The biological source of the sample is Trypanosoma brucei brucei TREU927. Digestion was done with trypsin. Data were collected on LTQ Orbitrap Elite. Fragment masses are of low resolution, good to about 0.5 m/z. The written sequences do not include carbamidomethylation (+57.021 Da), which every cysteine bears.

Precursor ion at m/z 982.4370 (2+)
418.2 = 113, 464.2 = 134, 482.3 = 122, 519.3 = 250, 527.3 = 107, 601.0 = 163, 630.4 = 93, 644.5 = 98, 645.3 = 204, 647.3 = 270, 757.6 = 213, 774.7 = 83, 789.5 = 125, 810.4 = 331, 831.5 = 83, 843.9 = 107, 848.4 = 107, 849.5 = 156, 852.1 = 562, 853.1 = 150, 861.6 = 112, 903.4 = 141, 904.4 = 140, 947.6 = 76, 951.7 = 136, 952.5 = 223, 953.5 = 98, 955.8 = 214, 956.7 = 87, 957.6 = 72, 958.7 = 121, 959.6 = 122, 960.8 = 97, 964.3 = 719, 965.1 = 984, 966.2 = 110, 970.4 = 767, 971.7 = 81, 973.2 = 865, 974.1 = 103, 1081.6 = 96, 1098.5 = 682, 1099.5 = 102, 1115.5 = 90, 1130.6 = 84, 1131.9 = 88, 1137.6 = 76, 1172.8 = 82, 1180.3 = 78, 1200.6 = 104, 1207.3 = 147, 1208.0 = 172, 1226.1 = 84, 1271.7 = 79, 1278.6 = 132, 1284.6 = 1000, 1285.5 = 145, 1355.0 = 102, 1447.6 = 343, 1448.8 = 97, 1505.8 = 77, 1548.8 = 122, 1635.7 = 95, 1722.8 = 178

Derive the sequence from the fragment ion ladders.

The neutral mass is 1962.859 Da for the 2+ precursor at m/z 982.4370.

y series from the C-terminal end, starting value H2O + H+ (19.018):
y? 418.2: +399.2 = a gap of unknown composition
y? 519.3: +101.1 = T
y? 647.3: +128.0 = K/Q
y? 810.4: +163.1 = Y
y? 970.4: +160.0 = C(+57.02)
y? 1098.5: +128.1 = K/Q
y? 1284.6: +186.1 = W
y? 1447.6: +163.0 = Y
y? 1548.8: +101.2 = T
y? 1635.7: +86.9 = S
y? 1722.8: +87.1 = S
From the last y ion to the whole peptide (MH+): 241.1 = possibly K/Q + L/I

These steps get as far as [gap 241.1]SSTYW(K/Q)CY(K/Q)T[gap 399.2], leaving the gaps open.

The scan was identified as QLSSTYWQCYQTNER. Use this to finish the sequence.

Gap 241.1 -> QL (241.143)
Gap 399.2 -> NER (399.187)
The whole peptide comes to 1962.853 Da, against 1962.859 measured.

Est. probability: 99%
Matched peaks: y3 (418.2) | y4 (519.3) | y5-NH3 (630.4) | y5 (647.3) | y6 (810.4) | b7-H2O (848.4) | b7-NH3 (849.5) | y7 (970.4) | prec-H2O^2 (973.2) | y8 (1098.5) | y8+i (1099.5) | b9-NH3 (1137.6) | y9 (1284.6) | y9+i (1285.5) | y10 (1447.6) | y10+i (1448.8) | y11 (1548.8) | y12 (1635.7) | y13 (1722.8)